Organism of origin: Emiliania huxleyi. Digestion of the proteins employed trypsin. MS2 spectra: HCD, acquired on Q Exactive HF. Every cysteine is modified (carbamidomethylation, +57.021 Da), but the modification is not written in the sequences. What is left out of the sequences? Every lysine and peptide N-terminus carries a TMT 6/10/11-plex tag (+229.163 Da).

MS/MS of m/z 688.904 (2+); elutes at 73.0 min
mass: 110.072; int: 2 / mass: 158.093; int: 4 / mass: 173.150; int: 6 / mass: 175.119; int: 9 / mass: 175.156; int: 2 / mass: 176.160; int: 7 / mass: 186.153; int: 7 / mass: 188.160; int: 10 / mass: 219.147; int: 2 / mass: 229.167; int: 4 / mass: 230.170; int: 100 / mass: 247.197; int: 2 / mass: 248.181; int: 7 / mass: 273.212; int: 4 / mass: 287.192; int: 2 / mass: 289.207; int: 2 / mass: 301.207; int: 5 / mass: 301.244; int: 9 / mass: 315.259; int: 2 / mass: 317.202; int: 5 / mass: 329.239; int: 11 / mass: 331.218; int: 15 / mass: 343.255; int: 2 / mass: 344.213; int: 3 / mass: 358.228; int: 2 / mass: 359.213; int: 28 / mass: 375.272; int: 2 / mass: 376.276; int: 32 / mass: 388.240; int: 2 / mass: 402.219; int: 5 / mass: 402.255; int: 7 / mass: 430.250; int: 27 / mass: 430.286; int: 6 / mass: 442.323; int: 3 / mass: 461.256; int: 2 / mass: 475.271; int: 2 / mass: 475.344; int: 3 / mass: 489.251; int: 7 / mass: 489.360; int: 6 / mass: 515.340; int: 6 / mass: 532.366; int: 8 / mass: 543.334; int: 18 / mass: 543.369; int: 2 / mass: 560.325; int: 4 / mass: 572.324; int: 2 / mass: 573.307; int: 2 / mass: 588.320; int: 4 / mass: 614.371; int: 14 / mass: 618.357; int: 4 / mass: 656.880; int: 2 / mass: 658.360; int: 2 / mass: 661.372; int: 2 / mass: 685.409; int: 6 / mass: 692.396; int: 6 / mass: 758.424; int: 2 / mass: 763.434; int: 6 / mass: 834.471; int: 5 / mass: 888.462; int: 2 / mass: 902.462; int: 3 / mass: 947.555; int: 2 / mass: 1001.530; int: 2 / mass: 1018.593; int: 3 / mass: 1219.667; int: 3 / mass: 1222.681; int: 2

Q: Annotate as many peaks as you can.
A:
cleaved tag 230.170
a1 331.218
b1 359.213
y1 376.276
a2 402.255
b2 430.250
y2 475.344
a3 515.340
y3 532.366
b3 543.334
b4 614.371
b5 685.409
y4 692.396
y5 763.434
y6 834.471
b7 902.462
y7 947.555
b8 1001.530
y8 1018.593

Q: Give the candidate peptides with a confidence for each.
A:
* EALAACGVK: 0.99

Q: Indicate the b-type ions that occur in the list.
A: b1, b2, b3, b4, b5, b7 and b8.